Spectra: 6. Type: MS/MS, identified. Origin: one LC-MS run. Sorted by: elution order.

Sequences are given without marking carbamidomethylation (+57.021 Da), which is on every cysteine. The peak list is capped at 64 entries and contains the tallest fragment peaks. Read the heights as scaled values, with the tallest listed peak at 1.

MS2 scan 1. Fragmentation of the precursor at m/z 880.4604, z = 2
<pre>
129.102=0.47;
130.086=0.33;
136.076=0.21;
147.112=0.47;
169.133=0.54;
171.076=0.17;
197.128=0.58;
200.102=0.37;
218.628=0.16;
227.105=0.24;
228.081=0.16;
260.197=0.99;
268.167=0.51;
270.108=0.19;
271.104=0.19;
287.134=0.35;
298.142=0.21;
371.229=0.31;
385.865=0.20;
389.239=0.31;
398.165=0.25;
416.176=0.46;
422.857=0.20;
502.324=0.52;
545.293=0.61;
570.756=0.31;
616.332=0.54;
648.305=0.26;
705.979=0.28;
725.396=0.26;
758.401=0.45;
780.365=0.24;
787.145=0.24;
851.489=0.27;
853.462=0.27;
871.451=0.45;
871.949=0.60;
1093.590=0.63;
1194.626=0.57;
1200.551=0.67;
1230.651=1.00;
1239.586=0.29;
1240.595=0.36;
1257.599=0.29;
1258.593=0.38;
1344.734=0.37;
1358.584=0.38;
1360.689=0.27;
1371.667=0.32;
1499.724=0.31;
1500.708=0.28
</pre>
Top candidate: ESAQIHNQYSVLELK via the M+1 peak [99%]
Cleavages seen: 9 of 14
Source protein: Oxidoreductase, NAD-binding domain protein (ANACAC_01619, B0MDH6)
Residues: 294-308
Stretches of unproven order: E1-Q4, Y9-V11
Peak assignments:
<pre>
129.102=0.47 <y1-H2O+>;
130.086=0.33 <y1-NH3+>;
136.076=0.21 <Imm-Y>;
147.112=0.47 <y1+>;
169.133=0.54 <unassigned>;
171.076=0.17 <unassigned>;
197.128=0.58 <unassigned>;
200.102=0.37 <internal-AQ>;
218.628=0.16 <unassigned>;
227.105=0.24 <unassigned>;
228.081=0.16 <unassigned>;
260.197=0.99 <y2+>;
268.167=0.51 <unassigned>;
270.108=0.19 <b3-H2O+>;
271.104=0.19 <unassigned>;
287.134=0.35 <internal-SAQ>;
298.142=0.21 <unassigned>;
371.229=0.31 <y3-H2O+>;
385.865=0.20 <unassigned>;
389.239=0.31 <y3+>;
398.165=0.25 <b4-H2O+>;
416.176=0.46 <b4+>;
422.857=0.20 <unassigned>;
502.324=0.52 <y4+>;
545.293=0.61 <unassigned>;
570.756=0.31 <b10-H2O++>;
616.332=0.54 <unassigned>;
648.305=0.26 <b6-H2O+>;
705.979=0.28 <unassigned>;
725.396=0.26 <unassigned>;
758.401=0.45 <unassigned>;
780.365=0.24 <b7+>;
787.145=0.24 <unassigned>;
851.489=0.27 <y7+>;
853.462=0.27 <unassigned>;
871.451=0.45 <prec-NH3++>;
871.949=0.60 <prec-NH3++ isotope>;
1093.590=0.63 <y9+>;
1194.626=0.57 <unassigned>;
1200.551=0.67 <unassigned>;
1230.651=1.00 <y10+>;
1239.586=0.29 <b11-H2O+>;
1240.595=0.36 <b11-H2O+ isotope>;
1257.599=0.29 <b11+>;
1258.593=0.38 <b11+ isotope>;
1344.734=0.37 <unassigned>;
1358.584=0.38 <unassigned>;
1360.689=0.27 <unassigned>;
1371.667=0.32 <unassigned>;
1499.724=0.31 <b13+>;
1500.708=0.28 <unassigned>
</pre>

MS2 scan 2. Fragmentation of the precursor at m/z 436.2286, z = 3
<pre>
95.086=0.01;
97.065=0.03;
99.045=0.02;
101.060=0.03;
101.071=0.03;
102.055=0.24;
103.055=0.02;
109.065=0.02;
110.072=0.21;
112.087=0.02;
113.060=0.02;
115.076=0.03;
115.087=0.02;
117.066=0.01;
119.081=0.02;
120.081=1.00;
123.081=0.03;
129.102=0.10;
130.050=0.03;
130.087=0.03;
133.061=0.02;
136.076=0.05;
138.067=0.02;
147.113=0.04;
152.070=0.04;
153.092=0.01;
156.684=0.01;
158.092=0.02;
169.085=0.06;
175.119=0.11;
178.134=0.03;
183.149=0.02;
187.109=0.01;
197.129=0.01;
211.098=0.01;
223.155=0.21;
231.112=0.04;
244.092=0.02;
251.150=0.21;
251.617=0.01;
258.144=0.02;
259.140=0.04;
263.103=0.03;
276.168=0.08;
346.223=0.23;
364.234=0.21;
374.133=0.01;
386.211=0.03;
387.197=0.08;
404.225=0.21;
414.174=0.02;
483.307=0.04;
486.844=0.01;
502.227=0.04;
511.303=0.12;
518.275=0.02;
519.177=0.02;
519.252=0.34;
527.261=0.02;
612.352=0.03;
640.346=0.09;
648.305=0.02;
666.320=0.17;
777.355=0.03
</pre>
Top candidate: HILFEFDQTR via the M+1 peak [99%]
Cleavages seen: 8 of 9
Source protein: Beta sliding clamp (dnaN, B0MGR3)
Residues: 222-231
Stretches of unproven order: H1-I2
Peak assignments:
<pre>
95.086=0.01 <unassigned>;
97.065=0.03 <unassigned>;
99.045=0.02 <unassigned>;
101.060=0.03 <unassigned>;
101.071=0.03 <Imm-Q>;
102.055=0.24 <Imm-E>;
103.055=0.02 <unassigned>;
109.065=0.02 <unassigned>;
110.072=0.21 <Imm-H>;
112.087=0.02 <Imm-R-NH3>;
113.060=0.02 <unassigned>;
115.076=0.03 <unassigned>;
115.087=0.02 <unassigned>;
117.066=0.01 <unassigned>;
119.081=0.02 <unassigned>;
120.081=1.00 <Imm-F>;
123.081=0.03 <unassigned>;
129.102=0.10 <unassigned>;
130.050=0.03 <unassigned>;
130.087=0.03 <unassigned>;
133.061=0.02 <unassigned>;
136.076=0.05 <unassigned>;
138.067=0.02 <unassigned>;
147.113=0.04 <unassigned>;
152.070=0.04 <unassigned>;
153.092=0.01 <unassigned>;
156.684=0.01 <unassigned>;
158.092=0.02 <y1-NH3+>;
169.085=0.06 <unassigned>;
175.119=0.11 <y1+>;
178.134=0.03 <unassigned>;
183.149=0.02 <unassigned>;
187.109=0.01 <unassigned>;
197.129=0.01 <unassigned>;
211.098=0.01 <unassigned>;
223.155=0.21 <a2+>;
231.112=0.04 <unassigned>;
244.092=0.02 <internal-DQ>;
251.150=0.21 <b2+>;
251.617=0.01 <y4-NH3++>;
258.144=0.02 <unassigned>;
259.140=0.04 <y2-NH3+>;
263.103=0.03 <internal-FD>;
276.168=0.08 <y2+>;
346.223=0.23 <b3-H2O+>;
364.234=0.21 <b3+>;
374.133=0.01 <unassigned>;
386.211=0.03 <y3-H2O+>;
387.197=0.08 <y3-NH3+>;
404.225=0.21 <y3+>;
414.174=0.02 <unassigned>;
483.307=0.04 <a4+>;
486.844=0.01 <unassigned>;
502.227=0.04 <y4-NH3+>;
511.303=0.12 <b4+>;
518.275=0.02 <unassigned>;
519.177=0.02 <unassigned>;
519.252=0.34 <y4+>;
527.261=0.02 <unassigned>;
612.352=0.03 <a5+>;
640.346=0.09 <b5+>;
648.305=0.02 <y5-H2O+>;
666.320=0.17 <y5+>;
777.355=0.03 <y6-H2O+>
</pre>

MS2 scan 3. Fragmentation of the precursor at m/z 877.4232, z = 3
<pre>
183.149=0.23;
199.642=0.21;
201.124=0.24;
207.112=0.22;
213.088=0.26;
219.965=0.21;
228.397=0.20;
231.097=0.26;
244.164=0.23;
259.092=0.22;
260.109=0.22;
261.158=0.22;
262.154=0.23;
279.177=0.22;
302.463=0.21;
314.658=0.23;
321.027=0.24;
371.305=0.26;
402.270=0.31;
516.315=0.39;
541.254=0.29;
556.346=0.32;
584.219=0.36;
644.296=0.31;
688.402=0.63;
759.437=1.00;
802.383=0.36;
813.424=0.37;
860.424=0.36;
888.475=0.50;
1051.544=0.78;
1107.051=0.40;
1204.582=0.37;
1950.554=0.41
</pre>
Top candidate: QMEETTKQLEETEYEATAGGGVVK via the M+2 peak [90%]
Cleavages seen: 7 of 23
Source protein: Nucleoid-associated protein ANACAC_03073 (ANACAC_03073, B0MHW1)
Residues: 27-50
Stretches of unproven order: Q1-M2, E3-E13, T17-A18, G21-K24
Peak assignments:
<pre>
183.149=0.23 <unassigned>;
199.642=0.21 <unassigned>;
201.124=0.24 <unassigned>;
207.112=0.22 <unassigned>;
213.088=0.26 <unassigned>;
219.965=0.21 <unassigned>;
228.397=0.20 <unassigned>;
231.097=0.26 <unassigned>;
244.164=0.23 <unassigned>;
259.092=0.22 <unassigned>;
260.109=0.22 <b2+>;
261.158=0.22 <unassigned>;
262.154=0.23 <unassigned>;
279.177=0.22 <unassigned>;
302.463=0.21 <unassigned>;
314.658=0.23 <unassigned>;
321.027=0.24 <unassigned>;
371.305=0.26 <unassigned>;
402.270=0.31 <y4+>;
516.315=0.39 <y6+>;
541.254=0.29 <unassigned>;
556.346=0.32 <unassigned>;
584.219=0.36 <unassigned>;
644.296=0.31 <unassigned>;
688.402=0.63 <y8+>;
759.437=1.00 <y9+>;
802.383=0.36 <unassigned>;
813.424=0.37 <unassigned>;
860.424=0.36 <unassigned>;
888.475=0.50 <y10+>;
1051.544=0.78 <y11+>;
1107.051=0.40 <unassigned>;
1204.582=0.37 <unassigned>;
1950.554=0.41 <unassigned>
</pre>

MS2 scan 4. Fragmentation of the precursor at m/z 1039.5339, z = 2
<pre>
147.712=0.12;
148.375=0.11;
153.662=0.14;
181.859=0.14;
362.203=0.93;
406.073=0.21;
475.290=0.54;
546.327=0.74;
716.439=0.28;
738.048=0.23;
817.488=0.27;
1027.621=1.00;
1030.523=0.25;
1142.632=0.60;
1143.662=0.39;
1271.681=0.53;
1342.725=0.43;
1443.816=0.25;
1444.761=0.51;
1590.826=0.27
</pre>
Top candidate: TGINTM(+15.99)TAEDPLTAVAIGTGK via the M+1 peak [99%]
Cleavages seen: 10 of 20
Source protein: Cell shape-determining protein MreB (mreB, B0MHP8)
Residues: 300-320
Stretches of unproven order: T1-T5, M6-T7, P11-L12, A14-V15, G18-K21
Peak assignments:
<pre>
147.712=0.12 <unassigned>;
148.375=0.11 <unassigned>;
153.662=0.14 <unassigned>;
181.859=0.14 <unassigned>;
362.203=0.93 <y4+>;
406.073=0.21 <unassigned>;
475.290=0.54 <y5+>;
546.327=0.74 <y6+>;
716.439=0.28 <y8+>;
738.048=0.23 <unassigned>;
817.488=0.27 <y9+>;
1027.621=1.00 <y11+>;
1030.523=0.25 <prec-NH3++>;
1142.632=0.60 <y12+>;
1143.662=0.39 <unassigned>;
1271.681=0.53 <y13+>;
1342.725=0.43 <y14+>;
1443.816=0.25 <unassigned>;
1444.761=0.51 <unassigned>;
1590.826=0.27 <y16+>
</pre>

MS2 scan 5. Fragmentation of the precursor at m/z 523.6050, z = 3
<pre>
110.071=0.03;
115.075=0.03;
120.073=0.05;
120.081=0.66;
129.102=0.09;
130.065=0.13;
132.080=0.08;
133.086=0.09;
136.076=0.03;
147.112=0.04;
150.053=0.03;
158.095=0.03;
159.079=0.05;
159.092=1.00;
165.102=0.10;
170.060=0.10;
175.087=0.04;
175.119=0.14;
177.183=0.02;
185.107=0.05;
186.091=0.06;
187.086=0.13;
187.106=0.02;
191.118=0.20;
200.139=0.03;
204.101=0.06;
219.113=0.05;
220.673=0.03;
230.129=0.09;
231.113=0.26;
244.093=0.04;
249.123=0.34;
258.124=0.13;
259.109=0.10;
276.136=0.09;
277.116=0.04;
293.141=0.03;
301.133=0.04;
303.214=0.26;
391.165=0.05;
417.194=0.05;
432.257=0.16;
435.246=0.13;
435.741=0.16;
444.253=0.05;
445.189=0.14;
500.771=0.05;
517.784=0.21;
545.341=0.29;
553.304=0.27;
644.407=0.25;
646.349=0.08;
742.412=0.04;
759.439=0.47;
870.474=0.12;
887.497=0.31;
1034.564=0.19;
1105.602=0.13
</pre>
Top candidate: EFWAFQDVLEKR via the M+1 peak [99%]
Cleavages seen: 10 of 11
Source protein: Alpha amylase, catalytic domain protein (ANACAC_00945, B0MC02)
Residues: 104-115
Stretches of unproven order: E1-F2
Peak assignments:
<pre>
110.071=0.03 <unassigned>;
115.075=0.03 <unassigned>;
120.073=0.05 <unassigned>;
120.081=0.66 <Imm-F>;
129.102=0.09 <unassigned>;
130.065=0.13 <unassigned>;
132.080=0.08 <unassigned>;
133.086=0.09 <unassigned>;
136.076=0.03 <unassigned>;
147.112=0.04 <unassigned>;
150.053=0.03 <unassigned>;
158.095=0.03 <y1-NH3+>;
159.079=0.05 <unassigned>;
159.092=1.00 <Imm-W>;
165.102=0.10 <unassigned>;
170.060=0.10 <unassigned>;
175.087=0.04 <unassigned>;
175.119=0.14 <y1+>;
177.183=0.02 <unassigned>;
185.107=0.05 <unassigned>;
186.091=0.06 <unassigned>;
187.086=0.13 <unassigned>;
187.106=0.02 <unassigned>;
191.118=0.20 <internal-AF-CO>;
200.139=0.03 <unassigned>;
204.101=0.06 <unassigned>;
219.113=0.05 <internal-AF>;
220.673=0.03 <unassigned>;
230.129=0.09 <internal-WA-CO>;
231.113=0.26 <unassigned>;
244.093=0.04 <internal-QD>;
249.123=0.34 <a2+>;
258.124=0.13 <internal-WA>;
259.109=0.10 <b2-H2O+>;
276.136=0.09 <internal-FQ>;
277.116=0.04 <b2+>;
293.141=0.03 <unassigned>;
301.133=0.04 <unassigned>;
303.214=0.26 <y2+>;
391.165=0.05 <internal-FQD>;
417.194=0.05 <unassigned>;
432.257=0.16 <y3+>;
435.246=0.13 <y7-H2O++>;
435.741=0.16 <y7-NH3++>;
444.253=0.05 <y7++>;
445.189=0.14 <b3-H2O+>;
500.771=0.05 <unassigned>;
517.784=0.21 <y8++>;
545.341=0.29 <y4+>;
553.304=0.27 <y9++>;
644.407=0.25 <y5+>;
646.349=0.08 <y10++>;
742.412=0.04 <y6-NH3+>;
759.439=0.47 <y6+>;
870.474=0.12 <y7-NH3+>;
887.497=0.31 <y7+>;
1034.564=0.19 <y8+>;
1105.602=0.13 <y9+>
</pre>

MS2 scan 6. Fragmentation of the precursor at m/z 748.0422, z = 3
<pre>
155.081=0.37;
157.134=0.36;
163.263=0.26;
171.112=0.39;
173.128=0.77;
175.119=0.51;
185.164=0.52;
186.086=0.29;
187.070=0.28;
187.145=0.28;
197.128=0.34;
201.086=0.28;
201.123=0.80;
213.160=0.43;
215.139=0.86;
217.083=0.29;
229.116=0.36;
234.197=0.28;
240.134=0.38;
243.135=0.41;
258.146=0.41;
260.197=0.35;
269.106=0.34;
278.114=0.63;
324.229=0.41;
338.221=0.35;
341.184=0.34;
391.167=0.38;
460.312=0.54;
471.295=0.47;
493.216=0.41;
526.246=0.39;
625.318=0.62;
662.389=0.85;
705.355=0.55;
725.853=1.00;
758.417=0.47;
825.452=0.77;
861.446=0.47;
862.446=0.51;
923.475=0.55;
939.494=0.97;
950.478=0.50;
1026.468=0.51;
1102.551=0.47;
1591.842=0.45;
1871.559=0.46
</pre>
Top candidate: ISGIMHVENGTYNYAMSILK via the M+1 peak [85%]; or ISGIMHVEN(+0.98)GTYNYAMSILK [5%]
Cleavages seen: 9 of 19
Source protein: IMP cyclohydrolase-like protein (ANACAC_02684, B0MGH1)
Residues: 125-144
Stretches of unproven order: I1-S2, I4-T11, A15-M16, L19-K20
Peak assignments, taking the likeliest candidate:
<pre>
155.081=0.37 <unassigned>;
157.134=0.36 <unassigned>;
163.263=0.26 <unassigned>;
171.112=0.39 <unassigned>;
173.128=0.77 <a2+>;
175.119=0.51 <unassigned>;
185.164=0.52 <unassigned>;
186.086=0.29 <unassigned>;
187.070=0.28 <unassigned>;
187.145=0.28 <y3++>;
197.128=0.34 <unassigned>;
201.086=0.28 <unassigned>;
201.123=0.80 <b2+>;
213.160=0.43 <unassigned>;
215.139=0.86 <unassigned>;
217.083=0.29 <unassigned>;
229.116=0.36 <unassigned>;
234.197=0.28 <unassigned>;
240.134=0.38 <b3-H2O+>;
243.135=0.41 <unassigned>;
258.146=0.41 <b3+>;
260.197=0.35 <y2+>;
269.106=0.34 <unassigned>;
278.114=0.63 <unassigned>;
324.229=0.41 <unassigned>;
338.221=0.35 <unassigned>;
341.184=0.34 <unassigned>;
391.167=0.38 <unassigned>;
460.312=0.54 <y4+>;
471.295=0.47 <unassigned>;
493.216=0.41 <unassigned>;
526.246=0.39 <unassigned>;
625.318=0.62 <unassigned>;
662.389=0.85 <y6+>;
705.355=0.55 <unassigned>;
725.853=1.00 <unassigned>;
758.417=0.47 <unassigned>;
825.452=0.77 <y7+>;
861.446=0.47 <unassigned>;
862.446=0.51 <unassigned>;
923.475=0.55 <unassigned>;
939.494=0.97 <y8+>;
950.478=0.50 <unassigned>;
1026.468=0.51 <unassigned>;
1102.551=0.47 <y9+>;
1591.842=0.45 <unassigned>;
1871.559=0.46 <unassigned>
</pre>

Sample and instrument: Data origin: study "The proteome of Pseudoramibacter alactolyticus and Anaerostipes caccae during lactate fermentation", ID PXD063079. The study covers Anaerostipes caccae and Pseudoramibacter alactolyticus. Proteomics of the chain-elongating bacteria Pseudoramibacter alactolyticus and Anaerostipes caccae grown on lactate with added acetate. For P. alactolyticus, the effect of leaving out acetate on the soluble proteome was also tested by comparing cultures grown on lactate with and without acetate. The sample: material: cells; time: mid-exponential phase. Digestion was done with trypsin. The instrument was Q Exactive, and the fragmentation method was HCD.